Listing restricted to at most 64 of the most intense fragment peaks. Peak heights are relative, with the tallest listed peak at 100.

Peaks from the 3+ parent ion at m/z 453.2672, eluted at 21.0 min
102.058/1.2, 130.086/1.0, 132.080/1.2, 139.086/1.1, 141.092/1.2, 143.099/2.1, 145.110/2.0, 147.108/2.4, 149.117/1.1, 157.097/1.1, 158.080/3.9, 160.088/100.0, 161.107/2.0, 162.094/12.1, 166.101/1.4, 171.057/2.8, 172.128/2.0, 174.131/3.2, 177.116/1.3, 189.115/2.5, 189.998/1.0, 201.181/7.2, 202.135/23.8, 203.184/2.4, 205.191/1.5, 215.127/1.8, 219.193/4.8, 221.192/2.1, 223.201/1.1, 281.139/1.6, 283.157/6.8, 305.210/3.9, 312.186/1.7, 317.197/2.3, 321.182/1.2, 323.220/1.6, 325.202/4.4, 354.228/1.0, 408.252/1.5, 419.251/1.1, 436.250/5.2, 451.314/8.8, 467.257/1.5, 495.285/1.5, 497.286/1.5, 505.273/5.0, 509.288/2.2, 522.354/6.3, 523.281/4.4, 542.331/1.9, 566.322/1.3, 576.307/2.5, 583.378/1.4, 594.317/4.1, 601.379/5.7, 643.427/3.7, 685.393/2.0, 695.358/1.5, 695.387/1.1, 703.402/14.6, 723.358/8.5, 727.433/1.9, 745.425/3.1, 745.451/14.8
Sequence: (+304.21)-MSAELAK(+304.21) [99%]
Modifications: an iTRAQ 8-plex tag on the N-terminus and an iTRAQ 8-plex tag on K7 | Formula: C45[13C]14H104N14[15N]2O17S | Calculated mass: 1356.7896 Da | Precursor error: -7.3 ppm | Share of listed intensity explained: 16% | Backbone bonds with an ion: 6 of 6 | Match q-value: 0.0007 | Protein match: La-related protein 1 (Larp1, Q6ZQ58) | Organism: Mus musculus | Precursor neutral mass: 1356.780 Da | Stretches of unproven order: none
Identified fragments:
102.058/1.2 none, 130.086/1.0 none, 132.080/1.2 none, 139.086/1.1 none, 141.092/1.2 none, 143.099/2.1 none, 145.110/2.0 none, 147.108/2.4 none, 149.117/1.1 none, 157.097/1.1 none, 158.080/3.9 none, 160.088/100.0 none, 161.107/2.0 none, 162.094/12.1 none, 166.101/1.4 none, 171.057/2.8 none, 172.128/2.0 none, 174.131/3.2 none, 177.116/1.3 none, 189.115/2.5 none, 189.998/1.0 none, 201.181/7.2 none, 202.135/23.8 none, 203.184/2.4 none, 205.191/1.5 none, 215.127/1.8 none, 219.193/4.8 none, 221.192/2.1 none, 223.201/1.1 none, 281.139/1.6 none, 283.157/6.8 none, 305.210/3.9 whole tag, 312.186/1.7 none, 317.197/2.3 none, 321.182/1.2 none, 323.220/1.6 none, 325.202/4.4 none, 354.228/1.0 none, 408.252/1.5 a1, 419.251/1.1 none, 436.250/5.2 b1, 451.314/8.8 y1, 467.257/1.5 none, 495.285/1.5 a2, 497.286/1.5 none, 505.273/5.0 b2-H2O, 509.288/2.2 none, 522.354/6.3 y2, 523.281/4.4 b2, 542.331/1.9 none, 566.322/1.3 a3, 576.307/2.5 b3-H2O, 583.378/1.4 none, 594.317/4.1 b3, 601.379/5.7 none, 643.427/3.7 none, 685.393/2.0 none, 695.358/1.5 none, 695.387/1.1 none, 703.402/14.6 none, 723.358/8.5 b4, 727.433/1.9 none, 745.425/3.1 none, 745.451/14.8 none

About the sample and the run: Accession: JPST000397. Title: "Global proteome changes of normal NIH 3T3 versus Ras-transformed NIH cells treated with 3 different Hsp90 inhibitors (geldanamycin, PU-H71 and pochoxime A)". Organism of origin: Mus musculus. Sample conditions: material: cultured fibroblast cells; time: 24 h treatment; medium: DMEM with 10% fetal bovine serum; mixed in run: normal NIH-3T3 and Ras-transformed NIH-3T3 cells treated with vehicle (DMSO), geldanamycin, PU-H71 or pochoxime A. Enzyme used for proteolysis: trypsin. Spectrometer: TripleTOF 5600.